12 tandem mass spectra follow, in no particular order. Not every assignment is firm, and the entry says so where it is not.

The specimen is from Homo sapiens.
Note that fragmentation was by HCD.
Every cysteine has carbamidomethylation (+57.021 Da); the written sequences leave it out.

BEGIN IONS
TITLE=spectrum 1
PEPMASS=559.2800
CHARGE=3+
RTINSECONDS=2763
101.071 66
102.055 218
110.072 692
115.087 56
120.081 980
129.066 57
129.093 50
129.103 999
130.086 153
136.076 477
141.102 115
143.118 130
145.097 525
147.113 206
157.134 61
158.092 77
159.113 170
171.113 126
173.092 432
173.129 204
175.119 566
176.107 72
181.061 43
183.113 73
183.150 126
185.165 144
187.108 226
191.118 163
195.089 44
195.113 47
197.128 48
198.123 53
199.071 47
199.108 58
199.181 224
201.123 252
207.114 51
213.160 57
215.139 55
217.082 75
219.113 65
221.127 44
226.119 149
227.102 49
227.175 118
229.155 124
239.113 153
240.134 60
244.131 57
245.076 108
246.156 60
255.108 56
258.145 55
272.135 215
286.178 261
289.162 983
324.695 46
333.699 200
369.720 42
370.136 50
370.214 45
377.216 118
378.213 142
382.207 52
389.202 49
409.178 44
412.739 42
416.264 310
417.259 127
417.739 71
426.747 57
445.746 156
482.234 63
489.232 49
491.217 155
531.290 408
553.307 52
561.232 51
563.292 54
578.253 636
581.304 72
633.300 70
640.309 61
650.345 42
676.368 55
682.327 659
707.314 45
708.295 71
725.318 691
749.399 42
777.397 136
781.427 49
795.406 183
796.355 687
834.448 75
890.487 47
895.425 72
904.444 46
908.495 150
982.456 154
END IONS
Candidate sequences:
- HTKDVLSVAFSSDNR - 90%
Bonds covered: 11 of 14
Matched peaks:
175.119  y1
289.162  y2
491.217  y4
578.253  y5
725.318  y6
796.355  y7
895.425  y8
982.456  y9
239.113  b2
482.234  b4
581.304  b5
781.427  b7
158.092  y1-NH3
272.135  y2-NH3
561.232  y5-NH3
707.314  y6-H2O
708.295  y6-NH3
563.292  b5-H2O
676.368  b6-H2O
382.207  b7-H2O++
553.307  a5
240.134  int(SVA-H2O)
258.145  int(SVA)
110.072  immonium H
120.081  immonium F

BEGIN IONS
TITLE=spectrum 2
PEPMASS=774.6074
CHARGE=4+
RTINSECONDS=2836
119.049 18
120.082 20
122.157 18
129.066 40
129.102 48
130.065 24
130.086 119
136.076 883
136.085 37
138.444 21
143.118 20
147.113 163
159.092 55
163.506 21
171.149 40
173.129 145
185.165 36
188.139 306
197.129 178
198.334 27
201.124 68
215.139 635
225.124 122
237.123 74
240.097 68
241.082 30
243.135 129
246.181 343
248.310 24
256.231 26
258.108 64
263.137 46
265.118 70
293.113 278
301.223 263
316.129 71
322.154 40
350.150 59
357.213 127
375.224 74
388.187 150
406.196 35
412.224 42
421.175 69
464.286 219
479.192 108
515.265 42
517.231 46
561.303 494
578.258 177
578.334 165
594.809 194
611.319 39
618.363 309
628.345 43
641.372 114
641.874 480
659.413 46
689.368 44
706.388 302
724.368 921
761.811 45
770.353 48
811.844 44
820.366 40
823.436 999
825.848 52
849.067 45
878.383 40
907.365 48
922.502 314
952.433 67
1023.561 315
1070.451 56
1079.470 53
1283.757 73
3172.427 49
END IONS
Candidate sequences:
- WDQYVKELYEQECNGETVVYWEVK at M+1 - 55%
- WDQYVKELYEQECN(deam)GETVVYWEVK - 25%
Matched peaks, taking the likeliest candidate:
147.113  y1
246.181  y2
375.224  y3
561.303  y4
724.368  y5
823.436  y6
412.224  y6++
922.502  y7
1023.561  y8
129.102  y1-H2O
130.086  y1-NH3
357.213  y3-H2O
173.129  int(TV-CO)
201.124  int(TV)
215.139  int(EL-CO)
225.124  int(EL-H2O)
240.097  int(EQ-H2O)
243.135  int(EL)
258.108  int(EQ)
263.137  int(YV)
265.118  int(YE-CO)
293.113  int(YE)
316.129  int(WE)
322.154  int(YW-CO)
350.150  int(YW)
388.187  int(ELY-H2O)
406.196  int(ELY)
421.175  int(YEQ)
479.192  int(YWE)
578.258  int(VYWE)
136.076  immonium Y
159.092  immonium W

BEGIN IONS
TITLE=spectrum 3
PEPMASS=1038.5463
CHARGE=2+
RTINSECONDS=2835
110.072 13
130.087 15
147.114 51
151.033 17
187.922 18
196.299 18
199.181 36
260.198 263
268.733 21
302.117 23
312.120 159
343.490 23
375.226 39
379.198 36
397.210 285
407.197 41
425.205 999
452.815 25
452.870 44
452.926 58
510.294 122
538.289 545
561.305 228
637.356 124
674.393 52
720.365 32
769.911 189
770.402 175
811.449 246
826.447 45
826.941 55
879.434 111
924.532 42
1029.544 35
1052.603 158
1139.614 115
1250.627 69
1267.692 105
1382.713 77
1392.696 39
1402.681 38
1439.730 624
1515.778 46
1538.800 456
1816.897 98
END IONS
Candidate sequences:
- (pyro)-QAELIVGDQSGAIHIWDLK - 99%
Bonds covered: 15 of 18
Matched peaks:
147.114  y1
260.198  y2
375.226  y3
561.305  y4
674.393  y5
811.449  y6
924.532  y7
1052.603  y9
1139.614  y10
1267.692  y11
1382.713  y12
1439.730  y13
720.365  y13++
1538.800  y14
769.911  y14++
826.447  y15++
312.120  b3
425.205  b4
538.289  b5
637.356  b6
1515.778  b15
1816.897  b17
130.087  y1-NH3
407.197  b4-H2O
397.210  a4
510.294  a5
1029.544  p-H2O++
302.117  int(WD)
110.072  immonium H
826.941  y15++ isotope

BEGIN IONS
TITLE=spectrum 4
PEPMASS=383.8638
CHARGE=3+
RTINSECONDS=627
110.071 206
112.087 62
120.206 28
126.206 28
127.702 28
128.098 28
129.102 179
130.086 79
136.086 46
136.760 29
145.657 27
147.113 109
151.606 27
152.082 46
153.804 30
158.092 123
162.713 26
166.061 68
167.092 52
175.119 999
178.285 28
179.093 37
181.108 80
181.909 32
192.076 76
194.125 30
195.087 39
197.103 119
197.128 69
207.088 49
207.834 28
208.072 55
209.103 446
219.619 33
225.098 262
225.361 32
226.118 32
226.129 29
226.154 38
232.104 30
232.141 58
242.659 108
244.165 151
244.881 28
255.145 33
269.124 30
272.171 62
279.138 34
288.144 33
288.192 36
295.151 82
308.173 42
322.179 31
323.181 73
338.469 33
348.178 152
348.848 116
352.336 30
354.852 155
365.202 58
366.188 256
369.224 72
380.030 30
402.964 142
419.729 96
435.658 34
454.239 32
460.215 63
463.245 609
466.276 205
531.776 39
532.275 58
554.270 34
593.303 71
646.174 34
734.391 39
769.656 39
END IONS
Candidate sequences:
- SHSSERPPPR - 99%
Bonds covered: 7 of 9
Matched peaks:
175.119  y1
272.171  y2
369.224  y3
466.276  y4
419.729  y7++
463.245  y8++
531.776  y9++
354.852  y9+++
225.098  b2
158.092  y1-NH3
255.145  y2-NH3
734.391  y6-NH3
454.239  y8-H2O++
207.088  b2-H2O
197.103  a2
460.215  int(SSER)
110.071  immonium H
112.087  immonium R-NH3

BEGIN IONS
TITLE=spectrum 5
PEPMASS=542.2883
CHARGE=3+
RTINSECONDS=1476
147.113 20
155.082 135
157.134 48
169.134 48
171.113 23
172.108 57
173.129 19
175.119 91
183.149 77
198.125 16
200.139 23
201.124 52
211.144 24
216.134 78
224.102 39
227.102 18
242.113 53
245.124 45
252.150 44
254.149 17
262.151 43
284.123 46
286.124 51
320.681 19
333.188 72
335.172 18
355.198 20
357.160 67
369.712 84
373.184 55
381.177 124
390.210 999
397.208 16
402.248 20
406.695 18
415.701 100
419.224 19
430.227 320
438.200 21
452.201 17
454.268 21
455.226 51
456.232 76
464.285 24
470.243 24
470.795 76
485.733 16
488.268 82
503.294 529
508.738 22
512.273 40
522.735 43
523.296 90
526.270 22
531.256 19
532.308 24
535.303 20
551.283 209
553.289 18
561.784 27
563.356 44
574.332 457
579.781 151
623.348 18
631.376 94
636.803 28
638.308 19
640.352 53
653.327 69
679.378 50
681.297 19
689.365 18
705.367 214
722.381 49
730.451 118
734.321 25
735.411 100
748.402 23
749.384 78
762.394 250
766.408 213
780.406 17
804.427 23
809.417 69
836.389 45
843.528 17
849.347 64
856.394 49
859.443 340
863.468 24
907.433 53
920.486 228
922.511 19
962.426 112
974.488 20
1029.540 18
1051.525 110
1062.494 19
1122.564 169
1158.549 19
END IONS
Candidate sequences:
- SKPGPEGLPGMALGASR - 99%
Bonds covered: 11 of 16
Matched peaks:
175.119  y1
262.151  y2
333.188  y3
390.210  y4
503.294  y5
252.150  y5++
574.332  y6
705.367  y7
762.394  y8
859.443  y9
430.227  y9++
216.134  b2
653.327  b7
766.408  b8
863.468  b9
920.486  b10
1051.525  b11
526.270  b11++
1122.564  b12
561.784  b12++
245.124  y2-NH3
373.184  y4-NH3
198.125  b2-H2O
748.402  b8-H2O
749.384  b8-NH3
155.082  int(PG)
171.113  int(GL)
183.149  int(LP-CO)
211.144  int(LP)
227.102  int(PE)
284.123  int(GPE)
286.124  int(PGM)
357.160  int(PGMA)
381.177  int(PGPE)
397.208  int(PEGL)
438.200  int(PGPEG)
470.243  int(PGMAL)
551.283  int(PGPEGL)

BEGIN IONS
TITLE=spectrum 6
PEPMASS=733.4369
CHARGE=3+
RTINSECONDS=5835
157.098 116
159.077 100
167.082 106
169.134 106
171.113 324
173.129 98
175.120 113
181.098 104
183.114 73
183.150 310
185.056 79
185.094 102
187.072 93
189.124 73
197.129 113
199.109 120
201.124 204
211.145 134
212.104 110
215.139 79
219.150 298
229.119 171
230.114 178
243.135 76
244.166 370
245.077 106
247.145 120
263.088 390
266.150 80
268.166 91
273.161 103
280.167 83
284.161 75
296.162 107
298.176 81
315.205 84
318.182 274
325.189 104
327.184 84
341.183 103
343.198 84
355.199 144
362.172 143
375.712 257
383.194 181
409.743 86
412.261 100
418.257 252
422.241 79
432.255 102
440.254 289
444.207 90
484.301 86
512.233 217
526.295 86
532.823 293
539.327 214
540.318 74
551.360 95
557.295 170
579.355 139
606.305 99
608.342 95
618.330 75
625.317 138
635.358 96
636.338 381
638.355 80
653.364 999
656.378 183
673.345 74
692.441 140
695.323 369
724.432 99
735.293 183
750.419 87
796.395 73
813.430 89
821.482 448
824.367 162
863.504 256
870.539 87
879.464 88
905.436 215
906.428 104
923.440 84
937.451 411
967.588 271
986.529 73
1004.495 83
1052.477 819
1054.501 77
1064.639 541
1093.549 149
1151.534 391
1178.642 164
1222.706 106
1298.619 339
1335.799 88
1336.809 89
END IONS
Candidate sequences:
- PSVGVVNPILASPPTLGLLEPK - 99%
Bonds covered: 13 of 21
Matched peaks:
244.166  y2
870.539  y8
967.588  y9
484.301  y9++
1064.639  y10
532.823  y10++
1222.706  y12
1335.799  y13
185.094  b2
284.161  b3
341.183  b4
440.254  b5
539.327  b6
653.364  b7
750.419  b8
863.504  b9
355.199  y3-H2O
821.482  y16-H2O++
167.082  b2-H2O
266.150  b3-H2O
422.241  b5-H2O
635.358  b7-H2O
636.338  b7-NH3
157.098  a2
412.261  a5
296.162  int(PPT)
325.189  int(NPI)
343.198  int(SVGV)
383.194  int(SPPT)
579.355  int(PILASP)
1336.809  y13 isotope

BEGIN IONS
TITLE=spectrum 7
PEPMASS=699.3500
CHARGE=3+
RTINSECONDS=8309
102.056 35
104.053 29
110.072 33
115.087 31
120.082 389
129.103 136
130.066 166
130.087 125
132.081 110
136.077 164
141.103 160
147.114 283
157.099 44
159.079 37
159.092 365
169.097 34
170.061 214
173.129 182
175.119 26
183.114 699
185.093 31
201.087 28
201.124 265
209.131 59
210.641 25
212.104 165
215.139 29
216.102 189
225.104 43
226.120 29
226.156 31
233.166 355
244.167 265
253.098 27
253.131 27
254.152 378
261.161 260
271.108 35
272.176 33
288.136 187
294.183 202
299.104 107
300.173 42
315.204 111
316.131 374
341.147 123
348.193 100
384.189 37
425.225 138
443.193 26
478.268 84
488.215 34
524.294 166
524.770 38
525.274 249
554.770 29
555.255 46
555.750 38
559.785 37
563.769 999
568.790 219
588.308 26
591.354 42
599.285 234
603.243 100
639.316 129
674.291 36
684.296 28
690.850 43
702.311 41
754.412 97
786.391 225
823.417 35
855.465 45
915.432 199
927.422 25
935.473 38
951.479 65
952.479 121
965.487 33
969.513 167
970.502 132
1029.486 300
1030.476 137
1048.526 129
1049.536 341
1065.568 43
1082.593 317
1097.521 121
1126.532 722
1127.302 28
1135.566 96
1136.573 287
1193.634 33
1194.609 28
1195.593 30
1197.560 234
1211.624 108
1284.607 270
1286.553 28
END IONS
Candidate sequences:
- (ac)-YEHVKISAPNEFDVMFK - 98%
Bonds covered: 11 of 16
Matched peaks:
147.114  y1
294.183  y2
425.225  y3
524.294  y4
639.316  y5
786.391  y6
915.432  y7
1029.486  y8
1126.532  y9
563.769  y9++
1197.560  y10
599.285  y10++
1284.607  y11
970.502  b8
129.103  y1-H2O
130.087  y1-NH3
554.770  y9-H2O++
555.255  y9-NH3++
952.479  b8-H2O
1049.536  b9-H2O
525.274  b9-H2O++
141.103  int(AP-CO)
159.079  int(SA)
169.097  int(AP)
173.129  int(IS-CO)
183.114  int(IS-H2O)
201.124  int(IS)
212.104  int(PN)
341.147  int(PNE)
488.215  int(PNEF)
603.243  int(PNEFD)
702.311  int(PNEFDV)
102.056  immonium E
104.053  immonium M
110.072  immonium H
120.082  immonium F
136.077  immonium Y

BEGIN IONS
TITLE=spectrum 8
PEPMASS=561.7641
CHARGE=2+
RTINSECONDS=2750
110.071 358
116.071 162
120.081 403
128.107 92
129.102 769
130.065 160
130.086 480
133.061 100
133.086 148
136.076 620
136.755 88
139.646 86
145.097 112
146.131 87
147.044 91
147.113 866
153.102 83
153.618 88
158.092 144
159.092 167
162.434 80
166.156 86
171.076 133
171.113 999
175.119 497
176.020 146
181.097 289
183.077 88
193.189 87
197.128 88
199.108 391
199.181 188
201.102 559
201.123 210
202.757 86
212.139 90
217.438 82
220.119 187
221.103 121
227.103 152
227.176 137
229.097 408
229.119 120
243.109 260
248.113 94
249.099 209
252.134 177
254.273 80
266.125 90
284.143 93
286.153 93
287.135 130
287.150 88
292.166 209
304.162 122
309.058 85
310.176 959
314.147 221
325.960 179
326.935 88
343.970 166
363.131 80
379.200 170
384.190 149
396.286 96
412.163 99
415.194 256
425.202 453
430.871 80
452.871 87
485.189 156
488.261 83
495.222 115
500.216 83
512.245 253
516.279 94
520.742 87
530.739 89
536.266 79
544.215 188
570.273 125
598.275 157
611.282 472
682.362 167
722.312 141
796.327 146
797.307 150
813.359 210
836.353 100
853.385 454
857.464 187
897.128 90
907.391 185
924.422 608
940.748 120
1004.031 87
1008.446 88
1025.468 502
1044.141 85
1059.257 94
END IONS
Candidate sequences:
- PTANQWDYK - 99%
Bonds covered: 8 of 8
Matched peaks:
147.113  y1
310.176  y2
425.202  y3
611.282  y4
853.385  y6
924.422  y7
1025.468  y8
199.108  b2
384.190  b4
512.245  b5
813.359  b7
129.102  y1-H2O
130.086  y1-NH3
292.166  y2-H2O
722.312  y5-NH3
836.353  y6-NH3
907.391  y7-NH3
1008.446  y8-NH3
181.097  b2-H2O
252.134  b3-H2O
495.222  b5-NH3
796.327  b7-NH3
171.113  a2
243.109  int(NQ)
287.135  int(TAN)
314.147  int(ANQ)
415.194  int(TANQ)
544.215  int(NQWD)
136.076  immonium Y
159.092  immonium W

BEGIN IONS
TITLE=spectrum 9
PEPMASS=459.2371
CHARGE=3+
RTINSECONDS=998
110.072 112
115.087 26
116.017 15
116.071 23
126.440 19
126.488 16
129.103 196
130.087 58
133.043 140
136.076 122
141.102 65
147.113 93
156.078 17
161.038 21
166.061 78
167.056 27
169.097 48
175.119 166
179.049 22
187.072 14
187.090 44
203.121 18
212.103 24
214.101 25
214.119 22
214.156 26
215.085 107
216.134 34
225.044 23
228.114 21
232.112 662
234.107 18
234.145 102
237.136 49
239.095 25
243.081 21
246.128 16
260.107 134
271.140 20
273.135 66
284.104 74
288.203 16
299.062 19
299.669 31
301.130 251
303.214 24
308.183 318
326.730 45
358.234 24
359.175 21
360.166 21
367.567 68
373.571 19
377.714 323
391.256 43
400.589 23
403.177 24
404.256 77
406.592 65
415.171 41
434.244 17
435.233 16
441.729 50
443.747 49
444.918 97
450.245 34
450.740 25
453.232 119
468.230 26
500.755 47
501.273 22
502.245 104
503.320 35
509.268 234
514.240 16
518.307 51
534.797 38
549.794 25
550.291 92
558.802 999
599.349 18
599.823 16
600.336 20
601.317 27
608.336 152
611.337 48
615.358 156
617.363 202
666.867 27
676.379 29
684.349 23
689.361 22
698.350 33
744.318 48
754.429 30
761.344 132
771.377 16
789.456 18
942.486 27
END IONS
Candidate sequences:
- CVVMRDPNTKR - 99%
Bonds covered: 8 of 10
Matched peaks:
175.119  y1
303.214  y2
518.307  y4
615.358  y5
308.183  y5++
443.747  y7++
509.268  y8++
558.802  y9++
608.336  y10++
260.107  b2
359.175  b3
761.344  b6
299.669  y5-NH3++
435.233  y7-NH3++
500.755  y8-NH3++
549.794  y9-H2O++
550.291  y9-NH3++
599.823  y10-NH3++
744.318  b6-NH3
133.043  a1
232.112  a2
453.232  p-H2O+++
212.103  int(PN)
403.177  int(MRD)
502.245  int(VMRD)

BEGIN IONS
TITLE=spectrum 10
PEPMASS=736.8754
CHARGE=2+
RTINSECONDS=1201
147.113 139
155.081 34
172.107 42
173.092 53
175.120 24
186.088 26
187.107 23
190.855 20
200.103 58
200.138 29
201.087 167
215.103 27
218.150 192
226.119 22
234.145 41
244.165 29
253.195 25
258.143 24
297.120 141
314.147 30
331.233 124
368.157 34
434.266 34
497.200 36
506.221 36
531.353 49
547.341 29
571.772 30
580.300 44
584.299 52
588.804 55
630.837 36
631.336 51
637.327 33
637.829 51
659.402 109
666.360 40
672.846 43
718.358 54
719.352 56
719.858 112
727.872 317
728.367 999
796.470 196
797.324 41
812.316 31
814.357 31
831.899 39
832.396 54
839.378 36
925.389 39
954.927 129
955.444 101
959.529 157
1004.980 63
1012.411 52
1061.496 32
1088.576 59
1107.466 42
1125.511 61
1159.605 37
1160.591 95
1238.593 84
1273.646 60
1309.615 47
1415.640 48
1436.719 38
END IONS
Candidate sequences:
- QANAEYHQSILAK - 99%
Bonds covered: 11 of 12
Matched peaks:
147.113  y1
218.150  y2
331.233  y3
531.353  y5
659.402  y6
796.470  y7
959.529  y8
1088.576  y9
1159.605  y10
580.300  y10++
1273.646  y11
637.327  y11++
672.846  y12++
200.103  b2
314.147  b3
814.357  b7
571.772  b10++
200.138  y2-H2O
297.120  b3-NH3
368.157  b4-NH3
497.200  b5-NH3
797.324  b7-NH3
925.389  b8-NH3
1012.411  b9-NH3
506.221  b9-H2O++
1125.511  b10-NH3
1238.593  b11-NH3
1309.615  b12-NH3
172.107  a2
727.872  p-H2O++
728.367  p-NH3++
173.092  int(AE-CO)
186.088  int(AN)
201.087  int(AE)
637.829  y11++ isotope

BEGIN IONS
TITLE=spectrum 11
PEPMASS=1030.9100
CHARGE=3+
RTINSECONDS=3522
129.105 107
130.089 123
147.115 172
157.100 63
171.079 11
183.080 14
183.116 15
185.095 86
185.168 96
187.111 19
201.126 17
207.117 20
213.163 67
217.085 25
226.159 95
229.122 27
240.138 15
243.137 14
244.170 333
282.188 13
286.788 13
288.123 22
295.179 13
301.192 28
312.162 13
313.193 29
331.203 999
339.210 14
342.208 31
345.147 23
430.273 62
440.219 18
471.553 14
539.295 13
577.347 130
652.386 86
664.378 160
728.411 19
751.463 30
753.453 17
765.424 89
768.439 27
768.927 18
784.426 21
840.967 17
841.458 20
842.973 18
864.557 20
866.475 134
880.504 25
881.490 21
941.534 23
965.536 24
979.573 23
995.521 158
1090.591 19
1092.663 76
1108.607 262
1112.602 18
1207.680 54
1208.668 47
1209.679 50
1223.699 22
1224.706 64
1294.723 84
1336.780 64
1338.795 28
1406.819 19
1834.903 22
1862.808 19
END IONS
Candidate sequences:
- STPVKIKLIDMLSEAGLSVIETTSFVSPK - 90%
Bonds covered: 13 of 28
Matched peaks:
147.115  y1
244.170  y2
331.203  y3
430.273  y4
577.347  y5
664.378  y6
765.424  y7
866.475  y8
995.521  y9
1108.607  y10
1207.680  y11
768.439  y15++
1112.602  y21++
129.105  y1-H2O
130.089  y1-NH3
226.159  y2-H2O
313.193  y3-H2O
157.100  y3-H2O++
1090.591  y10-H2O
171.079  b2-H2O
183.116  int(LS-H2O)
185.095  int(SP)
185.168  int(VI-CO)
187.111  int(SV)
201.126  int(LS)
213.163  int(VI)
217.085  int(SE)
229.122  int(ID)
243.137  int(IE)
288.123  int(SEA)
342.208  int(LID)
345.147  int(SEAG)

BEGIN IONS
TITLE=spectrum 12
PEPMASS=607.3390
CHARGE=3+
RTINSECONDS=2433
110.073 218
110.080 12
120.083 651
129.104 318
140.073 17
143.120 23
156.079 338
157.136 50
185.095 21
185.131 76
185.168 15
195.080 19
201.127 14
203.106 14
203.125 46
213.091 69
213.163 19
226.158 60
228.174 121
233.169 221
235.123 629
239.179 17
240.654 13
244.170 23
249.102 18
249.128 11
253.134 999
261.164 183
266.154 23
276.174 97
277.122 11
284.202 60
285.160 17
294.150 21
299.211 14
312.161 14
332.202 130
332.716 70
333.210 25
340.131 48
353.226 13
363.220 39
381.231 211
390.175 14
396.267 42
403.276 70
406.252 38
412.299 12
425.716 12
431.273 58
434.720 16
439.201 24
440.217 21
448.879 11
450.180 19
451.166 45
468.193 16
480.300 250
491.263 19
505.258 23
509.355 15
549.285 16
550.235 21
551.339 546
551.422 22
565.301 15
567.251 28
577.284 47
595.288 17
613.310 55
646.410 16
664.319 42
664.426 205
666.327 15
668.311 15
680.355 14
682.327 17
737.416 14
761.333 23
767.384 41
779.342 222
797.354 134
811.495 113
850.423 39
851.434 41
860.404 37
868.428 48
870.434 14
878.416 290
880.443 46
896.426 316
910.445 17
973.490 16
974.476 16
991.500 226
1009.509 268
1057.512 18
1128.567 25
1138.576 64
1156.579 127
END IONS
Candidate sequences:
- ETVKHSDVLFLAVKPH - 90%
Bonds covered: 7 of 15
Matched peaks:
156.079  y1
253.134  y2
381.231  y3
480.300  y4
240.654  y4++
551.339  y5
276.174  y5++
664.426  y6
332.716  y6++
811.495  y7
406.252  y7++
235.123  y2-H2O
363.220  y3-H2O
213.091  b2-H2O
312.161  b3-H2O
440.217  b8-NH3++
203.106  a2
157.136  int(LA-CO)
185.131  int(LA)
185.168  int(VL-CO)
201.127  int(TV)
213.163  int(VL)
226.158  int(KP)
228.174  int(VK)
233.169  int(LF-CO)
261.164  int(LF)
284.202  int(LAV)
299.211  int(AVK)
332.202  int(FLA)
340.131  int(HSD)
396.267  int(AVKP)
412.299  int(LAVK)
431.273  int(FLAV)
439.201  int(HSDV)
110.073  immonium H
120.083  immonium F